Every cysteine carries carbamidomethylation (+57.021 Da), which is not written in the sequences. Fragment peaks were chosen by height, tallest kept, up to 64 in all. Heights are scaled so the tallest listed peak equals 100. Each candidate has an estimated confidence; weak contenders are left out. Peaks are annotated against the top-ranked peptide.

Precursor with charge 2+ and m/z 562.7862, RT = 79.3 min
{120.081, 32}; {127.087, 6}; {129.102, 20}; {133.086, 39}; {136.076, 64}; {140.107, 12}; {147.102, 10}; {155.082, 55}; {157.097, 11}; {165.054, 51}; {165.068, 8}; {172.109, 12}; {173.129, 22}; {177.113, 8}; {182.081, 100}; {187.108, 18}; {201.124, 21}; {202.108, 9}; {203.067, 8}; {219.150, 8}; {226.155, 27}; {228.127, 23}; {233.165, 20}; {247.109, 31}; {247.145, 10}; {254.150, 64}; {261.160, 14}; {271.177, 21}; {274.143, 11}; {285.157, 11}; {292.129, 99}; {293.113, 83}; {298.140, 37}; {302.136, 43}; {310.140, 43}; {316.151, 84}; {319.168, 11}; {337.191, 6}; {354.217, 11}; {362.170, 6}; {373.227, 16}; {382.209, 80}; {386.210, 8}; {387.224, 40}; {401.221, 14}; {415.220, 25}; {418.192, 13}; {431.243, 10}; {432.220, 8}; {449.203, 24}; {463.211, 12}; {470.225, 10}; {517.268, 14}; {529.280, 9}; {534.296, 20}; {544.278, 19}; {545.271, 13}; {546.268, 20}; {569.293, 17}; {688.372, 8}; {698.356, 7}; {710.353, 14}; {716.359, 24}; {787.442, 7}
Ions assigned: 182.081 y1+ | 292.129 y2-H2O+ | 316.151 b3+ | 293.113 y2-NH3+ | 382.209 internal PGVQ | 254.150 internal PGV | 136.076 imm Y | 310.140 y2+ | 302.136 internal SDV | 387.224 a4+ | 298.140 b3-H2O+ | 120.081 imm F | 415.220 b4+ | 716.359 b7+ | 449.203 y4-NH3+ | 173.129 a2+ | 201.124 b2+ | 544.278 b5-H2O+ | 710.353 y6+ | 401.221 internal VFPG | 285.157 internal GVQ | 688.372 a7+ | 698.356 b7-H2O+ | 362.170 internal DVF
Best candidate: LSDVFPGVQY
Assignment confidence: 99%
Modified residues: none; Elemental formula: C53H77N11O16; Calculated monoisotopic mass: 1123.5550 Da; Explained intensity: 60%; Cleavages seen: 6 of 9; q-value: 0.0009; Protein's organism: Homo sapiens; Neutral mass: 1123.558 Da

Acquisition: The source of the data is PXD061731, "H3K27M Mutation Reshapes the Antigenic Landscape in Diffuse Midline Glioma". Source species: Homo sapiens. The sample: strain: BT245; material: cells; genotype: H3K27M mutant (parental); health: diffuse midline glioma, H3K27-altered; treatment: untreated; medium: tumour stem medium; extract: HLA class I immunoprecipitation (W6/32). No protease was used to prepare these peptides. Run on Orbitrap Exploris 480, fragmented with HCD.